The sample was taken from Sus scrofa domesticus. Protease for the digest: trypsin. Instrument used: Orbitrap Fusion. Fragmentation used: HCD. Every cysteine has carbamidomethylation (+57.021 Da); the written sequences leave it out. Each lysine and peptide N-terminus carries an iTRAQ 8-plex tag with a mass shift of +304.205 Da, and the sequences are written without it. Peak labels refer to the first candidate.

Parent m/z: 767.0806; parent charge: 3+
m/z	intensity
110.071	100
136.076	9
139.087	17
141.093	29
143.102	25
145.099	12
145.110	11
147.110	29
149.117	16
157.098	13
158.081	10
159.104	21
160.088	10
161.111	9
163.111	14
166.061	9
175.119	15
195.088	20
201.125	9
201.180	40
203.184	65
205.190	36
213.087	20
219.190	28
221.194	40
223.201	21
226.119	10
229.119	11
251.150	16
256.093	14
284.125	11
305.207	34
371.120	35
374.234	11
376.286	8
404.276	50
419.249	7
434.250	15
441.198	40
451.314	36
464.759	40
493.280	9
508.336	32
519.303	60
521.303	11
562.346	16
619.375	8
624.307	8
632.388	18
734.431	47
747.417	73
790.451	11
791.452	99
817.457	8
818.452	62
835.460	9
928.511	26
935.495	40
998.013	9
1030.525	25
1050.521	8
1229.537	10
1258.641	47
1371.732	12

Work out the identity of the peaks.
110.071 is imm(H), 195.088 is internal HG, 213.087 is internal PD, 229.119 is internal DI, 251.150 is internal IH, 284.125 is internal DAP, 376.286 is a1, 404.276 is b1, 441.198 is internal PDID, 451.314 is y1, 464.759 is y6++, 508.336 is y2, 519.303 is b2, 521.303 is y7++, 632.388 is b3, 734.431 is y4, 747.417 is b4, 791.452 is y5, 818.452 is b5, 928.511 is y6, 1030.525 is b7, 1258.641 is b9, 1371.732 is b10

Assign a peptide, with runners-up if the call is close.
VDIDAPDIDIHGPEGK
Assignment confidence: very strong
Next best: none in contention

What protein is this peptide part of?
AHNAK nucleoprotein (AHNAK, A0ABB5UP96), residues 4206 to 4221 (shared; other genes: 7).

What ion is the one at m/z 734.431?
At m/z 734.431 the ion is y4, which denotes the last 4 residues (PEGK), charge 1+.

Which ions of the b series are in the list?
b1, b2, b3, b4, b5, b7, b9 and b10.